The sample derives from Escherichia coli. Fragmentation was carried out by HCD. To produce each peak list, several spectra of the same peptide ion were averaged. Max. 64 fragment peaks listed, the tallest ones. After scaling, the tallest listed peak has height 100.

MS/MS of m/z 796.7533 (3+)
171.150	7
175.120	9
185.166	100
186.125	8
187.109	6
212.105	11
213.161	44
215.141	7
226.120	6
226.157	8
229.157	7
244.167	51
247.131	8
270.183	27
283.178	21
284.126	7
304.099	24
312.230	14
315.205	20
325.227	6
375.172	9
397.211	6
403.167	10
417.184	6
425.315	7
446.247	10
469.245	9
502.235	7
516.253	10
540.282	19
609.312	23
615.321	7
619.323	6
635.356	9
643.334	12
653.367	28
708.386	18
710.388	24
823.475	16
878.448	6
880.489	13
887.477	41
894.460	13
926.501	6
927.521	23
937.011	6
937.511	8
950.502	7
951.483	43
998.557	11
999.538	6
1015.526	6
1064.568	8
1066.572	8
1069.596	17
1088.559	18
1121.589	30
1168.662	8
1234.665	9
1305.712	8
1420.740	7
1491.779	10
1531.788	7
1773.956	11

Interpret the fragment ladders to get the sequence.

The precursor ion (m/z 796.7533, charge 3+) has a neutral mass of 2387.238 Da.

y series read C-terminus first; origin at water plus a proton (19.018):
y2 244.167: +225.149 = a gap that may be K + P (this step gives no order)
y3 315.205: +71.038 = A
y4 446.247: +131.042 = M
y5 609.312: +163.065 = Y
y6 708.386: +99.074 = V
y7 894.460: +186.074 = W
y8 951.483: +57.023 = G
y9 1064.568: +113.085 = L/I
y10 1121.589: +57.021 = G
y11 1234.665: +113.076 = L/I
y12 1305.712: +71.047 = A
y13 1420.740: +115.028 = D
y14 1491.779: +71.039 = A
y(n) 1773.956: +282.177 = an unassigned stretch
The gap from the last y ion to the whole peptide (MH+) is 614.29, which corresponds to an unassigned stretch

b fragments, read from the N-terminus, starting with one proton (1.007):
b2 213.161: +212.154 = a gap that may be L/I + V (this step gives no order)
b3 270.183: +57.022 = G
b5 516.253: +246.070 = a gap that may be D + M (this step gives no order)
b6 615.321: +99.068 = V

Putting the steps together: [212.154 Da]G[246.070 Da]V[282.177 Da]ADALGLGWVYMA[225.149 Da]. This is not a full sequence. I and L are not distinguished.

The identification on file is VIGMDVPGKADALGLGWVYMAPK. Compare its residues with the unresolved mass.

VI weighs 212.152, for the gap of 212.154.
MD weighs 246.067, for the gap of 246.070.
PGK weighs 282.169, for the gap of 282.177.
PK weighs 225.148, for the gap of 225.149.
Whole peptide: calculated 2387.238 Da, measured 2387.238.

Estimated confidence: confident, 99%
Peak identities: {"a2": 185.17, "y2": 244.17, "b2": 213.16, "y8": 951.48, "y17 2+": 887.48, "y10": 1121.59, "b3": 270.18, "b15-H2O 2+": 710.39, "GMD internal": 304.10, "y5": 609.31, "PGK internal": 283.18, "y3": 315.21, "PGKADA internal": 540.28, "y21 2+": 1088.56, "y6": 708.39, "y7": 894.46, "y17": 1773.96, "y4": 446.25, "b5": 516.25, "GMDV internal": 403.17, "y14": 1491.78, "y11": 1234.67, "PGKAD internal": 469.25, "y18 2+ 13C": 937.51, "y2-H2O": 226.16, "y9": 1064.57, "GK internal": 186.13, "y12": 1305.71, "b6": 615.32, "y13": 1420.74, "IGMD internal": 417.18, "y18 2+": 937.01}